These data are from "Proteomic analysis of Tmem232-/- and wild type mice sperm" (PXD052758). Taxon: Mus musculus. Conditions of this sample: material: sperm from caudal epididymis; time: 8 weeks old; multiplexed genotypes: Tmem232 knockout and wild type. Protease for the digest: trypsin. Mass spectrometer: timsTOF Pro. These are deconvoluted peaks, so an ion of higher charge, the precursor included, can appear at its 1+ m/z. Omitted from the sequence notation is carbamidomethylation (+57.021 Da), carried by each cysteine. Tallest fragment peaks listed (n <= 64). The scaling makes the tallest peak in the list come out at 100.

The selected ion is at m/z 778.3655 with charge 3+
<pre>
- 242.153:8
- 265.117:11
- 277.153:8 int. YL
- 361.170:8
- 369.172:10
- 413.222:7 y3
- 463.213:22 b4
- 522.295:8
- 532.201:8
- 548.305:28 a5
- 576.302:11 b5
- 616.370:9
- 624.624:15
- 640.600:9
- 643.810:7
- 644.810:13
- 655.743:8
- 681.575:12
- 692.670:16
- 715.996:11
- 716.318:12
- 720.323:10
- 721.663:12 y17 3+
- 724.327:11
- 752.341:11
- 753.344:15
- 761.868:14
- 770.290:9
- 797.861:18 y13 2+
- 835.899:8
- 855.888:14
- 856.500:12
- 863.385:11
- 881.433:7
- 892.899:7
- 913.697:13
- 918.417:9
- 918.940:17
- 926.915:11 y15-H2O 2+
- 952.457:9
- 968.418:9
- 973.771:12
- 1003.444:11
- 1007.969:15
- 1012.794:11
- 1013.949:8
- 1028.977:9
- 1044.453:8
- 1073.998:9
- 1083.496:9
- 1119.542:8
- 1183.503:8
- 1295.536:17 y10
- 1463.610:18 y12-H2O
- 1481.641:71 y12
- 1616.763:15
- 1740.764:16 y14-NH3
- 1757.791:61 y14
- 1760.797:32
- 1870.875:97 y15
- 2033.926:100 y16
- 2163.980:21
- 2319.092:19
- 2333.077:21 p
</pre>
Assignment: GLEYLYLSVHDEDRDDHTR (prob. 90%)
Mods: none
Formula: C100H149N29O36
Calculated monoisotopic mass: 2332.0720 Da
Precursor error: +1.1 ppm
Matched intensity: 49%
Cleavages seen: 8 of 18
Protein: Cytoplasmic dynein 1 light intermediate chain 2 (Dync1li2, Q6PDL0)
Location: 85-103
Order not fixed by the main ion series: G1-L2, S8-V9, H10-D16, H17-R19